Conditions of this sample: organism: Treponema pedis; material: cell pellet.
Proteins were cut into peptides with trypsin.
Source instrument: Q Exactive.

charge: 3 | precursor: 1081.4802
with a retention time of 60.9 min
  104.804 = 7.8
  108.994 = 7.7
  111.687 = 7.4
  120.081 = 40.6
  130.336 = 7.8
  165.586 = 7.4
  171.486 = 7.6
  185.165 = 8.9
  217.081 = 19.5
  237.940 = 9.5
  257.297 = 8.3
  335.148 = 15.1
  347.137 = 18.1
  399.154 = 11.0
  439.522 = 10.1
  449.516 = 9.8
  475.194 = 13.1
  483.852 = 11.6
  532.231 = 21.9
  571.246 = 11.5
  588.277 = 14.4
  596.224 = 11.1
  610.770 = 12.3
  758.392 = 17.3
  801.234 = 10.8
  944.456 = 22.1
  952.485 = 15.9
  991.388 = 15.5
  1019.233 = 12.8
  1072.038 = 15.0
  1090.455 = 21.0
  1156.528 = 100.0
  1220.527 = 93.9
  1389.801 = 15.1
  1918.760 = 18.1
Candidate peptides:
  M[Oxidation]AQQLGC[Carbamidomethyl]DAVIVSEEGFGNPDADLIM[Oxidation]NC[Carbamidomethyl]R (confidence 0.90)
Mods: oxidation on M1, carbamidomethylation on C7, oxidation on M26 and carbamidomethylation on C28
Monoisotopic mass: 3241.4148 Da
Precursor mass error: +1.2 ppm
Cleavages seen: 8 of 28
Peaks accounted for: y(2) 335.148; y(4) 596.224; y(10) 1220.527; y(10)^2 610.770; b(3) 347.137; b(4) 475.194; b(5) 588.277; b(9) 991.388; b(10) 1090.455; y(6)-CH4SO 758.392; y(8)-CH4SO 944.456; y(10)-CH4SO 1156.528; b(5)-NH3 571.246; int(SE) 217.081; Imm-F 120.081